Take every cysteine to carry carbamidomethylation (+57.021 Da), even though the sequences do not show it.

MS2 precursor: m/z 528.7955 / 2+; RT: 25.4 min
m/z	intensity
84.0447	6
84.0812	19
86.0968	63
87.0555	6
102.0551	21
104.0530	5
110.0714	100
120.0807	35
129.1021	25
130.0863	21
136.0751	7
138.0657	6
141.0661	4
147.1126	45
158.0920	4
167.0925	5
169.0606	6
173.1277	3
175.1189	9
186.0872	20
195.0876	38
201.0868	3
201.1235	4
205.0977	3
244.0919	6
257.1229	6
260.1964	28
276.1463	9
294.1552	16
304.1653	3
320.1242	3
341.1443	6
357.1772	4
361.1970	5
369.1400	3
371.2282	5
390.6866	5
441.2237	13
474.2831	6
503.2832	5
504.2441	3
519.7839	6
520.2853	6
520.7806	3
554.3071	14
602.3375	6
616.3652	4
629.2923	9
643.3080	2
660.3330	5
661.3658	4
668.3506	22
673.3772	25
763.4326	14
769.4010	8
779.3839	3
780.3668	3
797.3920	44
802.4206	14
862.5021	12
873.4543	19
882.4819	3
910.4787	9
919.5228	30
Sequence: HGVFLNEIK
Confidence: 99%
Calculated monoisotopic mass: 1055.5764 Da | Intensity explained: 78% | Bond coverage: 8 of 8
Annotated peaks: 84.0447 is Imm-E-H2O; 84.0812 is Imm-K-NH3; 86.0968 is Imm-L/I; 87.0555 is Imm-N; 102.0551 is Imm-E; 110.0714 is Imm-H; 120.0807 is Imm-F; 129.1021 is y1-H2O+; 130.0863 is y1-NH3+; 147.1126 is y1+; 167.0925 is a2+; 195.0876 is b2+; 244.0919 is int(NE); 260.1964 is y2+; 276.1463 is b3-H2O+; 294.1552 is b3+; 304.1653 is int(GVF); 357.1772 is int(LNE); 371.2282 is y3-H2O+; 390.6866 is b7-NH3++; 441.2237 is b4+; 503.2832 is y4+; 504.2441 is int(FLNE); 519.7839 is prec-H2O++; 520.2853 is prec-NH3++; 554.3071 is b5+; 616.3652 is y5+; 668.3506 is b6+; 763.4326 is y6+; 769.4010 is a7+; 779.3839 is b7-H2O+; 780.3668 is b7-NH3+; 797.3920 is b7+; 862.5021 is y7+; 882.4819 is a8+; 910.4787 is b8+; 919.5228 is y8+
Likely interfering peptide: ANAEAQLWR, 2+, precursor 529.77. Ions: 175.1189 is y1+; 186.0872 is b2+; 257.1229 is b3+; 361.1970 is y2+; 474.2831 is y3+; 602.3375 is y4+; 673.3772 is y5+; 802.4206 is y6+; 873.4543 is y7+

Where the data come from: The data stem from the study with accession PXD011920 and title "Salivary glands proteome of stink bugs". Experimental condition: material: salivary glands (mature females); extract: soluble protein, trypsin digest. Digestion was done with trypsin. Instrument used: Q Exactive Plus.